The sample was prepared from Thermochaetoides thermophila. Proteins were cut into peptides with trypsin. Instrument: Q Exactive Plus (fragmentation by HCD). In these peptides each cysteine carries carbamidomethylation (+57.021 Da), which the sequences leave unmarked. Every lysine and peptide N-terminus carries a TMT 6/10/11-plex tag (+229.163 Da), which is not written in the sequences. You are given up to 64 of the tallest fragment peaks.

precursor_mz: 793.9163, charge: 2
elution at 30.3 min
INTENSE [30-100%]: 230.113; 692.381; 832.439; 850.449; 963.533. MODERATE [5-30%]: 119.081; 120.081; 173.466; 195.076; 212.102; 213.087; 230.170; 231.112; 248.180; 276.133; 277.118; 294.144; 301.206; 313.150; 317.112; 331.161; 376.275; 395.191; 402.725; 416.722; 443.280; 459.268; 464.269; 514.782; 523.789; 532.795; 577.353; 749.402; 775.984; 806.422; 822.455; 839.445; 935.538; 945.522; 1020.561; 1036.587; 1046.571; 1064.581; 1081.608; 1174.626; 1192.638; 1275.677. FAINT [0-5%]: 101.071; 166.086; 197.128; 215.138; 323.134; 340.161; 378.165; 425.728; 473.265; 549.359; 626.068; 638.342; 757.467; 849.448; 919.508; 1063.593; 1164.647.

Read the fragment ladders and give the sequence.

Precursor at m/z 793.9163 and 2+, hence neutral mass 1585.818 Da.

y ions, from the C-terminus, starting at water plus a proton (19.018):
y1 166.086: +147.068 = F
y2 294.144: +128.058 = Q
y3 395.191: +101.047 = T
Gap from the last y ion to MH+: 1191.63 = a gap of unknown composition

b series, read from the N-terminus, starting from a proton (1.007):
b1 301.206: +300.199 = A with the terminal +229.16
b2 464.269: +163.063 = Y
b3 577.353: +113.084 = L/I
b4 692.381: +115.028 = D
b5 749.402: +57.021 = G
b6 850.449: +101.047 = T
b7 963.533: +113.084 = L/I
b8 1064.581: +101.048 = T
b9 1192.638: +128.057 = Q
Last b ion to whole peptide (MH+, less water): 376.18 = a gap of unknown composition

Matched to AYLDGTLTQTQF, 1585.819 Da calc. Note that the steps do not separate L from I.

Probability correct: 99%
Explained peaks:
m/z 166.086: y1
m/z 294.144: y2
m/z 395.191: y3
m/z 301.206: b1
m/z 464.269: b2
m/z 577.353: b3
m/z 692.381: b4
m/z 749.402: b5
m/z 850.449: b6
m/z 963.533: b7
m/z 1064.581: b8
m/z 1192.638: b9
m/z 276.133: y2-H2O
m/z 277.118: y2-NH3
m/z 378.165: y3-NH3
m/z 832.439: b6-H2O
m/z 945.522: b7-H2O
m/z 1046.571: b8-H2O
m/z 1174.626: b9-H2O
m/z 1275.677: b10-H2O
m/z 549.359: a3
m/z 822.455: a6
m/z 935.538: a7
m/z 1036.587: a8
m/z 1164.647: a9
m/z 197.128: internal TL-H2O
m/z 212.102: internal TQ-H2O
m/z 215.138: internal TL
m/z 230.113: internal TQ
m/z 313.150: internal TQT-H2O
m/z 331.161: internal TQT
m/z 101.071: imm(Q)
m/z 120.081: imm(F)
m/z 230.170: cleaved tag